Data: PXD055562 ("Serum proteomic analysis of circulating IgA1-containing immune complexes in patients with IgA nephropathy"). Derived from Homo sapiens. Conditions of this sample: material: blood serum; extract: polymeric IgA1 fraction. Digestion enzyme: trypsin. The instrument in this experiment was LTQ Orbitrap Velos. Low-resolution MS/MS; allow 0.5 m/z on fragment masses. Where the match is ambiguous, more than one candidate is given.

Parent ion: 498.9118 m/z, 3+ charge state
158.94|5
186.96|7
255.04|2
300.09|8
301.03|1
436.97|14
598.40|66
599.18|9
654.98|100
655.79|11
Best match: SVLPGCAEPWNHGK
Estimated probability: 0.60
Alternative assignments: none found
Annotation: 300.09 is b3, 436.97 is y12(3+), 598.40 is y11(2+), 654.98 is y12(2+)